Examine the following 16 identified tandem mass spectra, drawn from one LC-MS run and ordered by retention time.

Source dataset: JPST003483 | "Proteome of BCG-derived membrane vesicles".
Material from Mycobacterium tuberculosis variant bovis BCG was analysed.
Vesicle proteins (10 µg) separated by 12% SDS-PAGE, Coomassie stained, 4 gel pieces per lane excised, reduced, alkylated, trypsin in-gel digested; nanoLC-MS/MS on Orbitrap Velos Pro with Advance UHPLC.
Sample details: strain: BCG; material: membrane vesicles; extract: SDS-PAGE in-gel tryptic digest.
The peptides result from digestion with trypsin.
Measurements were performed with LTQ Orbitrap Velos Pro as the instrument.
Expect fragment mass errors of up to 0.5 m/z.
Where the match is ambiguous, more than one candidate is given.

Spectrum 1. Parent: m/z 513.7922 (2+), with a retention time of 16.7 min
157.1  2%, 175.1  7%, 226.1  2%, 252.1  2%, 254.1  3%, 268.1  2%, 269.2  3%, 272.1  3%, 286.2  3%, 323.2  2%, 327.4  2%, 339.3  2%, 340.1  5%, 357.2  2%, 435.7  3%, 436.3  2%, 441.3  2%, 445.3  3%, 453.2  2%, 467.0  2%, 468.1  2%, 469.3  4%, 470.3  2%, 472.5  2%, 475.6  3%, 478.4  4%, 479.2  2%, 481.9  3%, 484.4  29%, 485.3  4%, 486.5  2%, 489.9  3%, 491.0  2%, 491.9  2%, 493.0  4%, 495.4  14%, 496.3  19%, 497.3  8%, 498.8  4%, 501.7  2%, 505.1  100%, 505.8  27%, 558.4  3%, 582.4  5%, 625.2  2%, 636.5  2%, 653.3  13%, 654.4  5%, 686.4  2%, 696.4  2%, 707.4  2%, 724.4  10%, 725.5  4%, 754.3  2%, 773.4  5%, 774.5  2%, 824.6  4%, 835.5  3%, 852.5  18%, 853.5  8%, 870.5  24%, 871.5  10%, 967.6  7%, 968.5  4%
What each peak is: 175.1 (y1); 445.3 (y4); 558.4 (y5); 686.4 (y6); 773.4 (y7); 870.5 (y8); 254.1 (b2); 469.3 (b4); 582.4 (b5); 653.3 (b6); 724.4 (b7); 852.5 (b8); 157.1 (y1-H2O); 286.2 (y2-NH3); 357.2 (y3-NH3); 323.2 (b3-H2O); 707.4 (b7-NH3); 835.5 (b8-NH3); 226.1 (a2); 696.4 (a7); 505.1 (precursor-H2O++); 654.4 (b6 iso1); 725.5 (b7 iso1); 774.5 (y7 iso1); 871.5 (y8 iso1)
Rank 1: RPSQLAAQR - almost certain
Explained intensity: 55%; Backbone bonds with an ion: 8 of 8; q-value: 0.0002; Organism: Mycobacterium tuberculosis

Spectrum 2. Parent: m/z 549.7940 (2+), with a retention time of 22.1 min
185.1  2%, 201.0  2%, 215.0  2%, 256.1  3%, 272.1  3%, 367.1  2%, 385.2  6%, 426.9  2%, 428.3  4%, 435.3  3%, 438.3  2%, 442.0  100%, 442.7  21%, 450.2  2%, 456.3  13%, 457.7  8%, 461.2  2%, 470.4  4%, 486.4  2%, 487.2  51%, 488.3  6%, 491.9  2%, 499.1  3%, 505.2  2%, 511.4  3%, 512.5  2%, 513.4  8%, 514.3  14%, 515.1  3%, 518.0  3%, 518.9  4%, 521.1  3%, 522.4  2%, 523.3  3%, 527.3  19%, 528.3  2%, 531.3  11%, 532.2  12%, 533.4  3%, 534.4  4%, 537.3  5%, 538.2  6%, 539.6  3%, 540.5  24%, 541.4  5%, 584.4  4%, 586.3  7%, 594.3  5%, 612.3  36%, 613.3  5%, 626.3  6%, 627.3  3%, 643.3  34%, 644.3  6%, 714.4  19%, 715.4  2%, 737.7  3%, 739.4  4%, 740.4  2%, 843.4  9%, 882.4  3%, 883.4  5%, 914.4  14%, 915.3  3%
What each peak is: 487.2 (y4); 586.3 (y5); 643.3 (y6); 714.4 (y7); 843.4 (y8); 914.4 (y9); 457.7 (y9++); 514.3 (y10++); 185.1 (b2); 256.1 (b3); 385.2 (b4); 456.3 (b5); 513.4 (b6); 612.3 (b7); 626.3 (y6-NH3); 367.1 (b4-H2O); 438.3 (b5-H2O); 594.3 (b7-H2O); 488.3 (y4 iso1); 613.3 (b7 iso1); 644.3 (y6 iso1); 715.4 (y7 iso1); 915.3 (y9 iso1)
Rank 1: ALAEAGVPNEK - almost certain
Explained intensity: 47%; Backbone bonds with an ion: 7 of 10; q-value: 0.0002; Organism: Mycobacterium tuberculosis

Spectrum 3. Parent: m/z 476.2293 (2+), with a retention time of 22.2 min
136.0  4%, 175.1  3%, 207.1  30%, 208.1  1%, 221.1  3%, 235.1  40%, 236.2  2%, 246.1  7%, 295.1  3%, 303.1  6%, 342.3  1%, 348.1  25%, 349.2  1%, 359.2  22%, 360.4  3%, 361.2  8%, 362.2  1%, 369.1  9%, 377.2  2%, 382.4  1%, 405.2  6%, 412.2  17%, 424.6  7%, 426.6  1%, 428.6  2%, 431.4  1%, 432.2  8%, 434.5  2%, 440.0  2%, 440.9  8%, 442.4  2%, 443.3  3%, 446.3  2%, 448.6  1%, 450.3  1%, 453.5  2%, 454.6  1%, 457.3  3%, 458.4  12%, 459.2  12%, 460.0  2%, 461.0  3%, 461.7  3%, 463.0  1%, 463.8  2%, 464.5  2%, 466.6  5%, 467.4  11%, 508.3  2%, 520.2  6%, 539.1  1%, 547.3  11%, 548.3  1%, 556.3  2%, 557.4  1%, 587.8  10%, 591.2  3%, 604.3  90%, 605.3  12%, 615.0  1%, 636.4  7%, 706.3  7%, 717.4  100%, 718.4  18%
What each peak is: 175.1 (y1); 246.1 (y2); 361.2 (y3); 432.2 (y4); 547.3 (y5); 604.3 (y6); 717.4 (y7); 359.2 (y7++); 440.9 (y8++); 235.1 (b2); 348.1 (b3); 405.2 (b4); 520.2 (b5); 591.2 (b6); 706.3 (b7); 207.1 (a2); 467.4 (precursor-H2O++); 136.0 (immonium Y); 362.2 (y3 iso1); 548.3 (y5 iso1); 605.3 (y6 iso1); 718.4 (y7 iso1)
Rank 1: AYLGDADAR - almost certain
Explained intensity: 74%; Backbone bonds with an ion: 8 of 8; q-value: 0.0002

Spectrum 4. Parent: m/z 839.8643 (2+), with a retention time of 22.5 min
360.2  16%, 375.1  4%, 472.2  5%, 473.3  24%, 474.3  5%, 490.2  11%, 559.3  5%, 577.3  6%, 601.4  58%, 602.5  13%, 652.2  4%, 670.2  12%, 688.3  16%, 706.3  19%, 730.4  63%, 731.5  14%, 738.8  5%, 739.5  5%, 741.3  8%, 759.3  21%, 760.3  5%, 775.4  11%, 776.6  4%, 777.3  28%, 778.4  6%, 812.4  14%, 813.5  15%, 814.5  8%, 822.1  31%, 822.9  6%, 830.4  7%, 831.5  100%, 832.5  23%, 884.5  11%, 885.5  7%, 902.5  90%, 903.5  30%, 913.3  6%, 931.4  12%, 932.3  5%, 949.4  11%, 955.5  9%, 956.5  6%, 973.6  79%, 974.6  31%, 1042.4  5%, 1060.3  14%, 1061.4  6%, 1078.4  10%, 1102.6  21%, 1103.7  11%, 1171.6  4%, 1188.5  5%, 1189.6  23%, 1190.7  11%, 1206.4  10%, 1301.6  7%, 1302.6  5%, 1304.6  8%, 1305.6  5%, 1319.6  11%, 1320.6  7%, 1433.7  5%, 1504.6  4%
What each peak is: 360.2 (y3); 473.3 (y4); 601.4 (y5); 730.4 (y6); 831.5 (y7); 902.5 (y8); 973.6 (y9); 1102.6 (y10); 1189.6 (y11); 1304.6 (y12); 738.8 (y14++); 375.1 (b4); 490.2 (b5); 577.3 (b6); 706.3 (b7); 777.3 (b8); 949.4 (b10); 1078.4 (b11); 1206.4 (b12); 1319.6 (b13); 1433.7 (b14); 1504.6 (b15); 813.5 (y7-H2O); 884.5 (y8-H2O); 955.5 (y9-H2O); 1171.6 (y11-H2O); 472.2 (b5-H2O); 559.3 (b6-H2O); 688.3 (b7-H2O); 759.3 (b8-H2O); 830.4 (b9-H2O); 931.4 (b10-H2O); 1060.3 (b11-H2O); 1188.5 (b12-H2O); 1301.6 (b13-H2O); 474.3 (y4 iso1); 602.5 (y5 iso1); 731.5 (y6 iso1); 778.4 (b8 iso1); 832.5 (y7 iso1); 903.5 (y8 iso1); 932.3 (b10-H2O iso1); 974.6 (y9 iso1); 1103.7 (y10 iso1); 1190.7 (y11 iso1); 1305.6 (y12 iso1); 1320.6 (b13 iso1)
Rank 1: SDGDDSEAATEQLNAR - almost certain
Explained intensity: 86%; Backbone bonds with an ion: 13 of 15; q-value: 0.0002; Organism: Mycobacterium tuberculosis

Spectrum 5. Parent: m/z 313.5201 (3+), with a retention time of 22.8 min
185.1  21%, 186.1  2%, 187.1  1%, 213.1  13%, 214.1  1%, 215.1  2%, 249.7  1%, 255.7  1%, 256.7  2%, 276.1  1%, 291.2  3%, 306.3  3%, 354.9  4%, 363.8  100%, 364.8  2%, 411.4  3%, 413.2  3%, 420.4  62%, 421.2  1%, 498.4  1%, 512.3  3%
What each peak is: 413.2 (y3); 512.3 (y4); 306.3 (y5++); 363.8 (y6++); 420.4 (y7++); 213.1 (b2); 354.9 (y6-H2O++); 411.4 (y7-H2O++); 185.1 (a2)
Rank 1: VLDVVHTR - almost certain
Explained intensity: 92%; Backbone bonds with an ion: 5 of 7; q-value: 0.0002; Organism: Mycobacterium tuberculosis

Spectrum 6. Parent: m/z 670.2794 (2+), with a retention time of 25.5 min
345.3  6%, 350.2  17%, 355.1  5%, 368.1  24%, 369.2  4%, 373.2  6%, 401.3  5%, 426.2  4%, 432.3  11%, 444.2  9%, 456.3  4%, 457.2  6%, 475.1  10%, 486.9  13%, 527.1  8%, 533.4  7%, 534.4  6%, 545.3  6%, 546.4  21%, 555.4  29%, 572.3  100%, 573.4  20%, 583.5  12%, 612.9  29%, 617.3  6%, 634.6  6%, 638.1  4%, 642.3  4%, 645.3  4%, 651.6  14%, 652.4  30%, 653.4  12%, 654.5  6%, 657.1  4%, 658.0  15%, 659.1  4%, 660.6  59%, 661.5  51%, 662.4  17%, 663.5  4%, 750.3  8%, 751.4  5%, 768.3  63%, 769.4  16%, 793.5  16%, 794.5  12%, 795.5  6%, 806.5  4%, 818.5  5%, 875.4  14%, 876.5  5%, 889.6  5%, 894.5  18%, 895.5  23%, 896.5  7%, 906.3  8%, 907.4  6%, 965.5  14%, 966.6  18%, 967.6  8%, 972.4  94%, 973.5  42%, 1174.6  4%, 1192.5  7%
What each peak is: 475.1 (y3); 572.3 (y4); 818.5 (y6); 875.4 (y7); 972.4 (y8); 486.9 (y8++); 555.4 (y9++); 612.9 (y10++); 368.1 (b3); 768.3 (b7); 583.5 (b10++); 546.4 (y9-H2O++); 350.2 (b3-H2O); 750.3 (b7-H2O); 369.2 (b3 iso1); 573.4 (y4 iso1); 751.4 (b7-H2O iso1); 769.4 (b7 iso1); 876.5 (y7 iso1); 973.5 (y8 iso1)
Rank 1: DDHPGMDPNWR - almost certain
Explained intensity: 53%; Backbone bonds with an ion: 8 of 10; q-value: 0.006

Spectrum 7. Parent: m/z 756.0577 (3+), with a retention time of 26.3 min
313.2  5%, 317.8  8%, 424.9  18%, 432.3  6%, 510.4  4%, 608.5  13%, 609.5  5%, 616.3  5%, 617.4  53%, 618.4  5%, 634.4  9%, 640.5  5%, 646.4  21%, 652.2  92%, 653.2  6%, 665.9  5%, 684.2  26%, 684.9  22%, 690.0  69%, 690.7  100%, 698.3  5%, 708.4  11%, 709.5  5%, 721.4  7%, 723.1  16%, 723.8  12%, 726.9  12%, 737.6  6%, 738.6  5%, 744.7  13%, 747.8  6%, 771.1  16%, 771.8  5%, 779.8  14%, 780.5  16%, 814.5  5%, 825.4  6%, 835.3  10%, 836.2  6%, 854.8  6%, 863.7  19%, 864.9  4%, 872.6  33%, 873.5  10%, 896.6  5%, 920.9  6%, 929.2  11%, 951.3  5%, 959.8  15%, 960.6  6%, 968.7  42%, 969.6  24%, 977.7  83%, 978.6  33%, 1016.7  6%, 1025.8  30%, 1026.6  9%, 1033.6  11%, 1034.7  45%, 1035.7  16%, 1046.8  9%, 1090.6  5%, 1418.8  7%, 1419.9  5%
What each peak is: 432.3 (y3); 634.4 (y5); 317.8 (y5++); 424.9 (y7++); 617.4 (y11++); 779.8 (y14++); 872.6 (y16++); 929.2 (y17++); 977.7 (y18++); 1034.7 (y19++); 690.0 (y19+++); 708.4 (b7); 1033.6 (b10); 1090.6 (b11); 1418.8 (b14); 968.7 (b19++); 1046.8 (b20++); 616.3 (y5-H2O); 608.5 (y11-H2O++); 665.9 (y12-H2O++); 771.1 (y14-H2O++); 863.7 (y16-H2O++); 959.8 (b19-H2O++); 652.2 (b13++ or y18+++); 709.5 (b7 iso1); 1419.9 (b14 iso1)
Rank 1: VVNPLGQPIDGRGDVDSDTRR - almost certain
Explained intensity: 55%; Backbone bonds with an ion: 12 of 20; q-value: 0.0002; Organism: Mycobacterium tuberculosis

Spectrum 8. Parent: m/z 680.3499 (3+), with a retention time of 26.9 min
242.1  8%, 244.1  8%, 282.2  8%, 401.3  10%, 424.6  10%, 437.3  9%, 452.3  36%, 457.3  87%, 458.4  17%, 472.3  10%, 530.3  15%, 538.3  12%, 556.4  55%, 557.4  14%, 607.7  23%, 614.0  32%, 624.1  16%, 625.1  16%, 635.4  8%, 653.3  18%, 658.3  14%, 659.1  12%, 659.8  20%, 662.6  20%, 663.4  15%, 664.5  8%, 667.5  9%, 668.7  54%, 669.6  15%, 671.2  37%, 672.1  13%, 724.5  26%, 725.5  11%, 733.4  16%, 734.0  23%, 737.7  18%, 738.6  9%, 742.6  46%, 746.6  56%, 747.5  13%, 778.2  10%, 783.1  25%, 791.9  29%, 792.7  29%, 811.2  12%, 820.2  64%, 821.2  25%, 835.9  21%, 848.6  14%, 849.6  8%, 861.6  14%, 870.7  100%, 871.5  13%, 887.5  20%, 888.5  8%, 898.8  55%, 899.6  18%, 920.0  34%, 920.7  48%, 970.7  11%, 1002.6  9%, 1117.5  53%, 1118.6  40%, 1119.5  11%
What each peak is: 244.1 (y2); 457.3 (y4); 556.4 (y5); 848.6 (y7); 746.6 (y13++); 820.2 (y14++); 870.7 (y15++); 920.0 (y16++); 614.0 (y16+++); 970.7 (y17++); 401.3 (b4); 742.6 (b13++); 791.9 (b14++); 898.8 (b16++); 538.3 (y5-H2O); 282.2 (b3-H2O); 530.3 (b5-H2O); 658.3 (b6-H2O); 887.5 (b8-H2O); 733.4 (b13-H2O++); 458.4 (y4 iso1); 557.4 (y5 iso1); 849.6 (y7 iso1); 888.5 (b8-H2O iso1)
Rank 1: VTVTFQDNKGTYEVGRPQ - almost certain
Explained intensity: 48%; Backbone bonds with an ion: 9 of 17; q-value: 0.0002; Organism: Mycobacterium tuberculosis

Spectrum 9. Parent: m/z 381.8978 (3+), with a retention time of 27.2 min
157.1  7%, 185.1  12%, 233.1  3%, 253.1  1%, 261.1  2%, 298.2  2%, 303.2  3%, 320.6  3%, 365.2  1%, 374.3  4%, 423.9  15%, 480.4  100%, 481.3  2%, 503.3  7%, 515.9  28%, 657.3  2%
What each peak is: 303.2 (y2); 374.3 (y6++); 423.9 (y7++); 480.4 (y8++); 320.6 (y8+++); 515.9 (y9++); 185.1 (b2); 298.2 (b3)
Rank 1: LAIVSIEDKR - almost certain
Explained intensity: 87%; Backbone bonds with an ion: 5 of 9; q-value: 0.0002; Organism: Mycobacterium tuberculosis

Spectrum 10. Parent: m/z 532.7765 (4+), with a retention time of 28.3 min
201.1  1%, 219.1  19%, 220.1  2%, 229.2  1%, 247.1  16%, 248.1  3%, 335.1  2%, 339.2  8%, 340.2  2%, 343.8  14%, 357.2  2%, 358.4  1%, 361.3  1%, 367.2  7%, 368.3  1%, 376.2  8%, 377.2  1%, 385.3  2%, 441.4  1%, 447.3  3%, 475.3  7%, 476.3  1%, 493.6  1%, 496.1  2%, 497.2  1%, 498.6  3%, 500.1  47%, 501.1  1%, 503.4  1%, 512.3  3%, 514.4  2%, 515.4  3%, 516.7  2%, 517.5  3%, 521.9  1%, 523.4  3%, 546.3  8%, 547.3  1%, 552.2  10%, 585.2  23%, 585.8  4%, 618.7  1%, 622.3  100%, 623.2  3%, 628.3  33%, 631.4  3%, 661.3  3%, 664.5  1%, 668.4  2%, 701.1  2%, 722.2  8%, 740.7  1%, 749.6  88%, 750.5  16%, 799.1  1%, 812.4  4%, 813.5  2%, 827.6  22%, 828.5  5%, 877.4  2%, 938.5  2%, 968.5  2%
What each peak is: 343.8 (y6++); 749.6 (y13++); 500.1 (y13+++); 827.6 (y15++); 552.2 (y15+++); 585.2 (y16+++); 628.3 (y17+++); 247.1 (b2); 376.2 (b3); 475.3 (b4); 631.4 (b6); 722.2 (b13++); 385.3 (y4-NH3); 219.1 (a2); 447.3 (a4); 377.2 (b3 iso1); 476.3 (b4 iso1)
Rank 1: FVEVGVPGYHIEDQRPGTK - almost certain
Explained intensity: 59%; Backbone bonds with an ion: 5 of 18; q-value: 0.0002; Organism: Mycobacterium tuberculosis

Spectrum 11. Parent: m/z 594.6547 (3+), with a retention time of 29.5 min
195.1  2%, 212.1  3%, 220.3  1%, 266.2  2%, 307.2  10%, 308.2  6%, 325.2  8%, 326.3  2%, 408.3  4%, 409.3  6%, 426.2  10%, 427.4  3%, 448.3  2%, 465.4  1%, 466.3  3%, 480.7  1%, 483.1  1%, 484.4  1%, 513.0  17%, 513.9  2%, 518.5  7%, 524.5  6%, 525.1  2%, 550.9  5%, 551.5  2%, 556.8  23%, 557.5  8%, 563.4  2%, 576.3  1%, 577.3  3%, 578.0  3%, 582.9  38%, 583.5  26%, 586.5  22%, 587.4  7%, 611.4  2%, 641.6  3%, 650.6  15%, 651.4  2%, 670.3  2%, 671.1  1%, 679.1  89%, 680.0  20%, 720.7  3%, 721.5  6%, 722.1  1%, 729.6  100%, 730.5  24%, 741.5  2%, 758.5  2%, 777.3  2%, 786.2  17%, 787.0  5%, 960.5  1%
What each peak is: 513.0 (y9++); 586.5 (y10++); 650.6 (y11++); 679.1 (y12++); 729.6 (y13++); 786.2 (y14++); 524.5 (y14+++); 556.8 (y15+++); 212.1 (b2); 325.2 (b3); 426.2 (b4); 611.4 (b6); 758.5 (b7); 307.2 (b3-H2O); 408.3 (b4-H2O); 409.3 (b4-NH3); 466.3 (b5-NH3); 427.4 (b4 iso1)
Rank 1: NPLTGQFPAAYPRPPR - highly likely
Explained intensity: 63%; Backbone bonds with an ion: 7 of 15; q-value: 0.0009

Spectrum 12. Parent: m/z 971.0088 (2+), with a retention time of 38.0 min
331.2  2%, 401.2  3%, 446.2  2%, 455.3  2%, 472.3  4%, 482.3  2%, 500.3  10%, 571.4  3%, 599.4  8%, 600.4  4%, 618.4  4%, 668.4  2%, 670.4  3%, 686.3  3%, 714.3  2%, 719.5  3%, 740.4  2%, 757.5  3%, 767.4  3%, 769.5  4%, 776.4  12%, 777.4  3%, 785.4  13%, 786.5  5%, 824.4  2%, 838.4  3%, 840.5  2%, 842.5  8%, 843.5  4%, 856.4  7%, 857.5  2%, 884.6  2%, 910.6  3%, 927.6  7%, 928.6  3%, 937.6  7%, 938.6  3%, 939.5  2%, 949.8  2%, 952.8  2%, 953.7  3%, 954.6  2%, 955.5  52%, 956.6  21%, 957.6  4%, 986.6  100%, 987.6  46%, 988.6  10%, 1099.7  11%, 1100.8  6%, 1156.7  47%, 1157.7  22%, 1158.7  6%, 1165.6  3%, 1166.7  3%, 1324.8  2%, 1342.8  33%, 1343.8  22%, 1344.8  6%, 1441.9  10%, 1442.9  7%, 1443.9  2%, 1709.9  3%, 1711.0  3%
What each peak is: 331.2 (y3); 446.2 (y4); 618.4 (y6); 719.5 (y7); 776.4 (y8); 986.6 (y10); 1099.7 (y11); 1156.7 (y12); 1342.8 (y13); 1441.9 (y14); 401.2 (b4); 500.3 (b5); 599.4 (b6); 785.4 (b7); 842.5 (b8); 955.5 (b9); 1165.6 (b11); 1709.9 (b17); 1324.8 (y13-H2O); 482.3 (b5-H2O); 767.4 (b7-H2O); 824.4 (b8-H2O); 937.6 (b9-H2O); 472.3 (a5); 571.4 (a6); 757.5 (a7); 927.6 (a9); 777.4 (y8 iso1); 786.5 (b7 iso1); 843.5 (b8 iso1); 938.6 (b9-H2O iso1); 956.6 (b9 iso1); 987.6 (y10 iso1); 1100.8 (y11 iso1); 1157.7 (y12 iso1); 1166.7 (b11 iso1); 1343.8 (y13 iso1); 1442.9 (y14 iso1); 1711.0 (b17 iso1)
Rank 1: VADDVVWGLPLGTTADVGR - almost certain
Explained intensity: 85%; Backbone bonds with an ion: 12 of 18; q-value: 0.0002; Organism: Mycobacterium tuberculosis

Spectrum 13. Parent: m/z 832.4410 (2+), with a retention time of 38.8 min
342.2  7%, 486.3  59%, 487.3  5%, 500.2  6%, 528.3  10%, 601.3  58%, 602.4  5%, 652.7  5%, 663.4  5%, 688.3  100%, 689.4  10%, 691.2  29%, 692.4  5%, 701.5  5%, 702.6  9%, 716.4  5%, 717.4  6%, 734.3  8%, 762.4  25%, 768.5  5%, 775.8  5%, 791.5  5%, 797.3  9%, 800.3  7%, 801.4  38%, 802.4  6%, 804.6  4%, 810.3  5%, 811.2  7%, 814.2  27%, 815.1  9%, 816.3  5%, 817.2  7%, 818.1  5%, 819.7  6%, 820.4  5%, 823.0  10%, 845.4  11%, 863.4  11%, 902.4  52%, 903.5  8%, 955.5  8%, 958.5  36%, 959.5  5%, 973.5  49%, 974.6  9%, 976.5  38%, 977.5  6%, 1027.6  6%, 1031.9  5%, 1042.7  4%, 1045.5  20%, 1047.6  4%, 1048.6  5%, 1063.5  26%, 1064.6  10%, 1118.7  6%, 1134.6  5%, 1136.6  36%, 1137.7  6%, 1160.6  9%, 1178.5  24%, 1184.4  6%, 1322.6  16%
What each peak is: 486.3 (y4); 601.3 (y5); 688.3 (y6); 801.4 (y7); 902.4 (y8); 973.5 (y9); 1136.6 (y10); 1322.6 (y11); 342.2 (b3); 528.3 (b4); 691.2 (b5); 762.4 (b6); 863.4 (b7); 976.5 (b8); 1063.5 (b9); 1178.5 (b10); 955.5 (y9-H2O); 702.6 (y12-H2O++); 845.4 (b7-H2O); 958.5 (b8-H2O); 1045.5 (b9-H2O); 1160.6 (b10-H2O); 500.2 (a4); 663.4 (a5); 734.3 (a6); 602.4 (y5 iso1); 689.4 (y6 iso1); 802.4 (y7 iso1); 903.5 (y8 iso1); 959.5 (b8-H2O iso1); 974.6 (y9 iso1); 977.5 (b8 iso1); 1064.6 (b9 iso1); 1137.7 (y10 iso1)
Rank 1: LEVWYATLSDPLTR - almost certain
Explained intensity: 80%; Backbone bonds with an ion: 8 of 13; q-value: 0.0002; Organism: Mycobacterium tuberculosis

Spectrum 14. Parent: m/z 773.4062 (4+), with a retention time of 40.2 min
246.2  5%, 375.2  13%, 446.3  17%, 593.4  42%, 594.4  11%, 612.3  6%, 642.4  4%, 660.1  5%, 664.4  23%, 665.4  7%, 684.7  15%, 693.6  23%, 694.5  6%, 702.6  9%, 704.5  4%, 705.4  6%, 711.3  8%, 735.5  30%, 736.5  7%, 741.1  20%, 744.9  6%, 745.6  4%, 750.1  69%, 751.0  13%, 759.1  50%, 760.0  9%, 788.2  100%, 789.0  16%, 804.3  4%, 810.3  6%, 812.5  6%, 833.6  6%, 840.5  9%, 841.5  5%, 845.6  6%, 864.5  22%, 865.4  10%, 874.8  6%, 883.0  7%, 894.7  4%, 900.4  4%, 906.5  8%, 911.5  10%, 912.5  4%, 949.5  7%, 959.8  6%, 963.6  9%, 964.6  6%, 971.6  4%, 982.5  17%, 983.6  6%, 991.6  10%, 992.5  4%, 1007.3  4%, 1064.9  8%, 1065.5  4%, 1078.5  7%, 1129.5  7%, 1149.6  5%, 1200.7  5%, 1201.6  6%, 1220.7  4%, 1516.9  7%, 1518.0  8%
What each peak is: 246.2 (y2); 375.2 (y3); 446.3 (y4); 593.4 (y5); 664.4 (y6); 735.5 (y7); 864.5 (y8); 963.6 (y9); 1078.5 (y10); 1149.6 (y11); 1220.7 (y12); 788.2 (y16++); 705.4 (b6); 991.6 (b9); 1201.6 (b11); 702.6 (b13++); 1516.9 (b14); 759.1 (b14++); 971.6 (b19++); 1007.3 (b20++); 1064.9 (b21++); 693.6 (b13-H2O++); 750.1 (b14-H2O++); 594.4 (y5 iso1); 665.4 (y6 iso1); 736.5 (y7 iso1); 865.4 (y8 iso1); 964.6 (y9 iso1); 992.5 (b9 iso1); 1518.0 (b14 iso1)
Rank 1: TIDEVFTGKPLTTIPVGTAADVEAAFAEAR - almost certain
Explained intensity: 68%; Backbone bonds with an ion: 16 of 29; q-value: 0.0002; Organism: Mycobacterium tuberculosis

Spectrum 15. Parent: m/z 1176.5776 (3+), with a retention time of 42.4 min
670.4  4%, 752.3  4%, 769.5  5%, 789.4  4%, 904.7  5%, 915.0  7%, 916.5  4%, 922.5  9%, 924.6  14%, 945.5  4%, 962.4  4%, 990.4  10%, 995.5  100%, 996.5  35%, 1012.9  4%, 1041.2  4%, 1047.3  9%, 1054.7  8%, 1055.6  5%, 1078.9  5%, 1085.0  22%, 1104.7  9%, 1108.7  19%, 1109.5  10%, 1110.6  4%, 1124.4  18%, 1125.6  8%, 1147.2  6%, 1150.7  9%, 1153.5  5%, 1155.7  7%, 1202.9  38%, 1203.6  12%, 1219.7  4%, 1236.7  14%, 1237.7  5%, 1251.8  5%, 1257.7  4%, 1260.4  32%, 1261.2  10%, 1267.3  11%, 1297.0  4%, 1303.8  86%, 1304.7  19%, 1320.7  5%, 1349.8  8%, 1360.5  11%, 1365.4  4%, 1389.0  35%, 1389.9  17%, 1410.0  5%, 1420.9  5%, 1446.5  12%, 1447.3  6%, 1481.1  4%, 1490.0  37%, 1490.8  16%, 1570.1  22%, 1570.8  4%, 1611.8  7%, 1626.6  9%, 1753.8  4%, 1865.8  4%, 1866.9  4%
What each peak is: 670.4 (y6); 769.5 (y7); 995.5 (y9); 1108.7 (y10); 1236.7 (y11); 1349.8 (y12); 1104.7 (y20++); 1202.9 (y22++); 1260.4 (y23++); 1303.8 (y24++); 1360.5 (y25++); 1389.0 (y26++); 1446.5 (y27++); 1490.0 (y28++); 1570.1 (y29++); 1047.3 (y29+++); 1626.6 (y30++); 1085.0 (y30+++); 752.3 (b6); 922.5 (b8); 1124.4 (b10); 1320.7 (b12); 1865.8 (b17); 990.4 (b18++); 1054.7 (b19++); 1267.3 (b23++); 1219.7 (y11-NH3); 1203.6 (b11-H2O); 924.6 (b17-H2O++); 996.5 (y9 iso1); 1109.5 (y10 iso1); 1125.6 (b10 iso1); 1237.7 (y11 iso1); 1866.9 (b17 iso1)
Rank 1: YLLC[Carbamidomethyl]SDGLSDPVSDETILEALQIPEVAESAHR - almost certain
Explained intensity: 77%; Backbone bonds with an ion: 19 of 31; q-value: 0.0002; Organism: Mycobacterium tuberculosis

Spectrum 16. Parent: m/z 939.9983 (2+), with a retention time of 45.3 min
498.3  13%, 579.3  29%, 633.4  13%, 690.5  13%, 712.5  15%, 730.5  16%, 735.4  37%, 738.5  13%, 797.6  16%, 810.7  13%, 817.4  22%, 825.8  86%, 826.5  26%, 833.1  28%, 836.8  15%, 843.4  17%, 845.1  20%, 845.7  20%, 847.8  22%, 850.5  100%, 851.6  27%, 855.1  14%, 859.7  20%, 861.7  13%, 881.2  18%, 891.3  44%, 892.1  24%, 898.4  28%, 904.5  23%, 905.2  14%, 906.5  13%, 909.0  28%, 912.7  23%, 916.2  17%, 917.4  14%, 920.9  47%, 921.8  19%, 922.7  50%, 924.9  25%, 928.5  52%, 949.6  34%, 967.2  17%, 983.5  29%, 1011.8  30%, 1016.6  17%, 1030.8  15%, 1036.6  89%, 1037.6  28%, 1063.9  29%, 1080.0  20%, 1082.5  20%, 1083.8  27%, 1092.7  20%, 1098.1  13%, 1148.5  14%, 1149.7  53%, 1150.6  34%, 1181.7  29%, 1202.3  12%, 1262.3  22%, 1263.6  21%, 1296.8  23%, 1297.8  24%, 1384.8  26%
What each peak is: 579.3 (y5); 735.4 (y7); 850.5 (y8); 949.6 (y9); 1036.6 (y10); 1149.7 (y11); 1296.8 (y12); 797.6 (y15++); 825.8 (y16++); 730.5 (b7); 843.4 (b8); 712.5 (b7-H2O); 851.6 (y8 iso1); 1037.6 (y10 iso1); 1150.6 (y11 iso1)
Rank 1: IDGPLSFLSVDGVFGSLR - almost certain
Explained intensity: 36%; Backbone bonds with an ion: 9 of 17; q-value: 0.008